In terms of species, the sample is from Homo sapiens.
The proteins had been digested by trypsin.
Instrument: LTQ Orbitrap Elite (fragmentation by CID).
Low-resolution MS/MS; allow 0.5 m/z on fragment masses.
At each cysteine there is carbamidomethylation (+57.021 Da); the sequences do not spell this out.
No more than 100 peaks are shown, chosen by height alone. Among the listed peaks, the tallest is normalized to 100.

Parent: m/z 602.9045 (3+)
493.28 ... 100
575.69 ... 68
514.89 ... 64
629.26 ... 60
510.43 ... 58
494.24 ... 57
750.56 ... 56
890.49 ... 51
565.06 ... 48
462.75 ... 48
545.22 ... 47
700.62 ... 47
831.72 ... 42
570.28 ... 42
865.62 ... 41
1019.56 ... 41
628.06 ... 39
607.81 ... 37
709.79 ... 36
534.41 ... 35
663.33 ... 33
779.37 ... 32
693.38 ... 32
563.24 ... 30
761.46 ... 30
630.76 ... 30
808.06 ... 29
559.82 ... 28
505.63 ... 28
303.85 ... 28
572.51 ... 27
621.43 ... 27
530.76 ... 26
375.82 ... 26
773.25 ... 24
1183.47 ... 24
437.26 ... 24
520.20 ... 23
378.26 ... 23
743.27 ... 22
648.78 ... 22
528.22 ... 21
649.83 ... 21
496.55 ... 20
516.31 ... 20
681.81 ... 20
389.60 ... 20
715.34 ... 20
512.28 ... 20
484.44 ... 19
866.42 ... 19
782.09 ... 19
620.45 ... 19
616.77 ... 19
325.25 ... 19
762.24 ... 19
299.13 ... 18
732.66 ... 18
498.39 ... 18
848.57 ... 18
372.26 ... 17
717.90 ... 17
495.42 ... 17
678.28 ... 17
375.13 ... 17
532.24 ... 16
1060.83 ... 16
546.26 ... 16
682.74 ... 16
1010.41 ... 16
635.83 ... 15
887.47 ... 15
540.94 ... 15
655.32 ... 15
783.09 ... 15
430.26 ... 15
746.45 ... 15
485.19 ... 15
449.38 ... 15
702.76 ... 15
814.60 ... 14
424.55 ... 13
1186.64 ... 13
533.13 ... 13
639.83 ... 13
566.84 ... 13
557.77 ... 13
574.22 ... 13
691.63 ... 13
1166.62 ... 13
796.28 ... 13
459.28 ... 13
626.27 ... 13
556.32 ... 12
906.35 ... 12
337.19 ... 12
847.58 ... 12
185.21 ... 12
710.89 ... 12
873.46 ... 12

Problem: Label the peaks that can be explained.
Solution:
| m/z | ion |
|---|---|
| 303.85 | y5++ |
| 378.26 | y3 |
| 462.75 | b8-H2O++ |
| 493.28 | y4 |
| 514.89 | y9++ |
| 532.24 | b4-H2O |
| 557.77 | b10++ |
| 629.26 | y12++ |
| 678.28 | b6 |
| 693.38 | y6 |
| 709.79 | y13++ |
| 715.34 | b13++ |
| 750.56 | y7 |
| 779.37 | b7 |
| 1183.47 | b11-H2O |
| 1186.64 | y11 |

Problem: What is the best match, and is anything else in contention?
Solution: {"EMECAGTYDGSIDACK": "99%"}

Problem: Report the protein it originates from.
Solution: Complement factor I (CFI, P05156), residues 507 to 522.

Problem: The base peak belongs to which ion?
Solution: It is y4 at m/z 493.28: the last 4 residues (DACK), charge 1+.

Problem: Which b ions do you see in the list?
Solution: b6, b7, b10 and b13.

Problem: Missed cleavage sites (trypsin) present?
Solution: Zero.